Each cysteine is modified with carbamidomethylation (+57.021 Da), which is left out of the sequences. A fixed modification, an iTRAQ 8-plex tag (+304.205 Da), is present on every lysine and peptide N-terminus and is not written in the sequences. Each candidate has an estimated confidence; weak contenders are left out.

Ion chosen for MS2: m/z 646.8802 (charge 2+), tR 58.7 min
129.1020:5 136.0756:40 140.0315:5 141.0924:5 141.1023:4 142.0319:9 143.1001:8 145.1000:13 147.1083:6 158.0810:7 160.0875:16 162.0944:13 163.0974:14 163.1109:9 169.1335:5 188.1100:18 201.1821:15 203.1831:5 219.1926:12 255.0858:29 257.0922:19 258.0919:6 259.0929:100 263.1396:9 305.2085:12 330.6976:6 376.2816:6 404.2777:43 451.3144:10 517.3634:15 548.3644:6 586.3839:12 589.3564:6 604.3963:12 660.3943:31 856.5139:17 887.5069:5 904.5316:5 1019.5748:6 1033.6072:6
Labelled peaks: b1 at 404.2777 | b4 at 589.3564 | b5 at 660.3943 | b7 at 856.5139 | b8 at 1019.5748 | a1 at 376.2816 | immonium Y at 136.0756 | whole tag at 305.2085
Putative IDs:
#1 VGAGAPVYLAA (0.99)
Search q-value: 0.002; Neutral mass: 1291.746 Da; Specificity: one end was not made by the enzyme; Residues whose order the peaks leave open: G2-G4, P6-V7, L9-A11

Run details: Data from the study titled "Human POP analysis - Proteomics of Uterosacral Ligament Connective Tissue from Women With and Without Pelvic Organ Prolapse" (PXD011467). Organism(s): Homo sapiens. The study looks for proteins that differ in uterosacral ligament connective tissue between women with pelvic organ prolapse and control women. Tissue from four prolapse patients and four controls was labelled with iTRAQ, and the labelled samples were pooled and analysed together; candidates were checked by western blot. Conditions of this sample: material: uterosacral ligament connective tissue. Enzymatic digestion was performed using trypsin. The mass spectrometer was Q Exactive.